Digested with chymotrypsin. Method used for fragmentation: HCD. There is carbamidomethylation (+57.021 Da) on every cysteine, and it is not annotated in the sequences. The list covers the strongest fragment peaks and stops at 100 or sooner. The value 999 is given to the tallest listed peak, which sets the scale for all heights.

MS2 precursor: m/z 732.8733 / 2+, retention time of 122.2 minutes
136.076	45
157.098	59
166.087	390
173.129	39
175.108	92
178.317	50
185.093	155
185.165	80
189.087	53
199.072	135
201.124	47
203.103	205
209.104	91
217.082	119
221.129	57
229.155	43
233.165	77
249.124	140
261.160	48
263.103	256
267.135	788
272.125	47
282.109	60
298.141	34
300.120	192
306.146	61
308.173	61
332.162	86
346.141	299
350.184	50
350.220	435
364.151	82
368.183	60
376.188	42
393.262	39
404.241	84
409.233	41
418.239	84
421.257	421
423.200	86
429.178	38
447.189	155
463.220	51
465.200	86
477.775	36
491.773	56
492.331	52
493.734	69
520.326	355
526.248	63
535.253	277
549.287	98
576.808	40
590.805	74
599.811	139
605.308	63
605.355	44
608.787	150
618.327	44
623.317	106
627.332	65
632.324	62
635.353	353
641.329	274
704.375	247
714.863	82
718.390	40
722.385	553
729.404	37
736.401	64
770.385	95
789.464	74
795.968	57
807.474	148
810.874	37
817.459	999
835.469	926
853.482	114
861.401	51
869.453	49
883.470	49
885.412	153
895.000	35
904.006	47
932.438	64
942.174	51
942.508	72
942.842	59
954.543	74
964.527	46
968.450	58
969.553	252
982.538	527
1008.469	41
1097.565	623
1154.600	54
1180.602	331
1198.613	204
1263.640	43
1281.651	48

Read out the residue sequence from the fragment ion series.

The precursor sits at m/z 732.8733 with charge 2+, so the neutral mass is 1463.732 Da.

Series: y; read from: C-terminus; start: water plus a proton (19.018):
y1 166.087: +147.069 = F
y2 267.135: +101.048 = T
y3 368.183: +101.048 = T
MH+ exceeds the last y ion by 1096.56, corresponding to a gap (residues unknown)

b ladder, read from the N-terminal end, beginning with a proton (1.007):
b ion 350.220: +349.213 = a gap (residues unknown)
b ion 421.257: +71.037 = A
b ion 520.326: +99.069 = V
b ion 635.353: +115.027 = D
b ion 722.385: +87.032 = S
b ion 835.469: +113.084 = L/I
b ion 982.538: +147.069 = F
b ion 1097.565: +115.027 = a mass that would fit D
b ion 1198.613: +101.048 = T
Difference between MH+ less water and the last b ion: 248.12 = maybe F + T; order not shown

Together the steps give (349.213 Da)AVDSLF(115.027 Da)TTF, with each open stretch written as its mass. L = Leu or Ile.

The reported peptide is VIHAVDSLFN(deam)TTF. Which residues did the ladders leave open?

VIH weighs 349.211, for the gap of 349.213.
N(deam) weighs 115.027, for the gap of 115.027.
Its calculated mass is 1463.730 Da, and the precursor gives 1463.732.

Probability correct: 99%
Assignments: 166.087 (y1); 267.135 (y2); 368.183 (y3); 350.220 (b3); 421.257 (b4); 520.326 (b5); 635.353 (b6); 722.385 (b7); 835.469 (b8); 418.239 (b8 2+); 982.538 (b9); 491.773 (b9 2+); 1097.565 (b10); 549.287 (b10 2+); 1198.613 (b11); 599.811 (b11 2+); 249.124 (y2-H2O); 465.200 (y4-H2O); 704.375 (b7-H2O); 817.459 (b8-H2O); 409.233 (b8-H2O 2+); 964.527 (b9-H2O); 1180.602 (b11-H2O); 590.805 (b11-H2O 2+); 1281.651 (b12-H2O); 641.329 (b12-H2O 2+); 185.165 (a2); 393.262 (a4); 492.331 (a5); 807.474 (a8); 954.543 (a9); 173.129 (SL-CO internal); 175.108 (TT-CO internal); 185.093 (TT-H2O internal); 189.087 (N(deam)T-CO internal); 199.072 (N(deam)T-H2O internal); 201.124 (SL internal); 203.103 (TT internal); 209.104 (HA internal); 217.082 (N(deam)T internal); 233.165 (LF-CO internal); 261.160 (LF internal); 263.103 (FN(deam) internal); 308.173 (HAV internal); 346.141 (FN(deam)T-H2O internal); 364.151 (FN(deam)T internal); 376.188 (LFN(deam) internal); 423.200 (HAVD internal); 463.220 (DSLF internal)